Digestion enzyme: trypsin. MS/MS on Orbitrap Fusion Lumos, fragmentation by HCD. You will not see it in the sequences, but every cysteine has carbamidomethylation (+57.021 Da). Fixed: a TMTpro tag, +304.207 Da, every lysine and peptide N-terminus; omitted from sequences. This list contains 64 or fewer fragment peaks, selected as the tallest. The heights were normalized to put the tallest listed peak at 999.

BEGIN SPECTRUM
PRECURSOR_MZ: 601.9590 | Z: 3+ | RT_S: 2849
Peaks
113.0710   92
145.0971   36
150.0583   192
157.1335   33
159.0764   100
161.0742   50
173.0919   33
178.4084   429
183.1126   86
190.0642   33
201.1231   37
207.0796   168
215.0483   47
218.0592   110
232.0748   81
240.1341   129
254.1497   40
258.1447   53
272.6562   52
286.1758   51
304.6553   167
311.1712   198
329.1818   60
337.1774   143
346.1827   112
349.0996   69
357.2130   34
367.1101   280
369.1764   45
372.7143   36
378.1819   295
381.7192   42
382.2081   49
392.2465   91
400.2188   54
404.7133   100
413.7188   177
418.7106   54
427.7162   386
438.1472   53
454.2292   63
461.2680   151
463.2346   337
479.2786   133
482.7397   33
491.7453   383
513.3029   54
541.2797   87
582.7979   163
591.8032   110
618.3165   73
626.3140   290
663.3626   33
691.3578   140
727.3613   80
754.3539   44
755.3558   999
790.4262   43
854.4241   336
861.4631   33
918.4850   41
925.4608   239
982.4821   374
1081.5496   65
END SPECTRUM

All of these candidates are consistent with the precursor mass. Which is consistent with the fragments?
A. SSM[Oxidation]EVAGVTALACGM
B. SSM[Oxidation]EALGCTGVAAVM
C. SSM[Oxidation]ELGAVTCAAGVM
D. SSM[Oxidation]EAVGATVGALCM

Which one? A, SSM[Oxidation]EVAGVTALACGM. Matched b and y ions stand at 12 for A, 5 for B, 6 for C and 7 for D.

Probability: 0.99
Fragment matches: y1 150.0583 | y2 207.0796 | y3 367.1101 | y4 438.1472 | b1 392.2465 | b2 479.2786 | b3 626.3140 | b4 755.3558 | b5 854.4241 | b6 925.4608 | b7 982.4821 | b8 1081.5496 | y3-18 349.0996 | b2-18 461.2680 | b4-64 691.3578 | b5-64 790.4262 | b6-64 861.4631 | b7-64 918.4850 | a4 727.3613 | internal GVT-18 240.1341 | internal GVT 258.1447 | internal TAL 286.1758 | internal AGVT 329.1818 | internal TALA 357.2130